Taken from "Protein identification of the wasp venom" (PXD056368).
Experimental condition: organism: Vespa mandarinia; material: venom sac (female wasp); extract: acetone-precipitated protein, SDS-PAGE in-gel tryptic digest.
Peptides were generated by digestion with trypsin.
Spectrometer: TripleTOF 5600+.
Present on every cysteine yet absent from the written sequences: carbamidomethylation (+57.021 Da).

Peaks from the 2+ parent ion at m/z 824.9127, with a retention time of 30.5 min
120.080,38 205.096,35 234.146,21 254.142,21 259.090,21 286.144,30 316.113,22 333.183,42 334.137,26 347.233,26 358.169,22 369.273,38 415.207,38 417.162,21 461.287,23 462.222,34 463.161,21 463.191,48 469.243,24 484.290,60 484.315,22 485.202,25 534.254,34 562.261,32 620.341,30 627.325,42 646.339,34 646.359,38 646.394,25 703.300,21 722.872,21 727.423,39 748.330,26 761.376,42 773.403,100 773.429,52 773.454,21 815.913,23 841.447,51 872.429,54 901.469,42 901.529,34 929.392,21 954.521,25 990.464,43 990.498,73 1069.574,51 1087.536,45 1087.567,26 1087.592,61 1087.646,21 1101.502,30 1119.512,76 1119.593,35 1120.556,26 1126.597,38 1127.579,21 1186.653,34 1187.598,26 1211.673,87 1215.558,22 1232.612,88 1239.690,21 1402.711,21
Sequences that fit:
- FGEEVWKPTLEGEK [99%]
Elemental formula: C76H113N17O24 | Calculated monoisotopic mass: 1647.8144 Da | Explained intensity: 27% | Residues the ladder does not order: F1-G2, P8-L10, G12-K14
Explained peaks: {"120.080": "imm. F", "205.096": "b2", "316.113": "int(GEE)", "333.183": "y3", "334.137": "b3", "462.222": "y4", "463.191": "b4", "534.254": "a5", "562.261": "b5", "722.872": "y12++", "748.330": "b6", "773.403": "y7", "815.913": "precursor-H2O++", "1069.574": "y9-H2O", "1087.567": "y9", "1186.653": "y10", "1187.598": "b10"}